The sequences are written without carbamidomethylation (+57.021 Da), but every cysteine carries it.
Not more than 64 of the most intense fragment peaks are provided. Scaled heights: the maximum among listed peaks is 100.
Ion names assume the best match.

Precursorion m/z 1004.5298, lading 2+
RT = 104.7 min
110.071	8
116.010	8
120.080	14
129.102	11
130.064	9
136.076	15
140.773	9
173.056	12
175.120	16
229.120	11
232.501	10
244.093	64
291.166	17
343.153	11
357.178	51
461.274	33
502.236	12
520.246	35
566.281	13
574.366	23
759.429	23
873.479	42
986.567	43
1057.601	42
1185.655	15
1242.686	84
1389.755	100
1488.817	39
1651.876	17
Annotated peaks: 120.080 imm. F, 129.102 y1-H2O, 136.076 imm. Y, 173.056 b2, 244.093 b3, 291.166 y3, 357.178 b4, 461.274 y5, 502.236 b5-H2O, 520.246 b5, 574.366 y6, 759.429 y8, 873.479 y9, 986.567 y10, 1057.601 y11, 1185.655 y12, 1242.686 y13, 1389.755 y14, 1488.817 y15, 1651.876 y16
Ranking:
1. DGALYVFGQAINGQLGLGSK [almost certain]
Explained intensity: 88%
Bonds covered: 14 of 19
Source protein: Myosin H (TGME49_243250, A0A125YQD4)
Residues: 1319-1338
Observed mass: 2007.045 Da

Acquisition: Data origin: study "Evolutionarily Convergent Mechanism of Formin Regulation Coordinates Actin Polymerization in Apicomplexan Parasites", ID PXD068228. Source organism: Toxoplasma gondii ME49. The sample: strain: ME49; extract: in-gel tryptic digest. Cleavage enzyme: trypsin. Mass spectrometer used: Orbitrap Eclipse.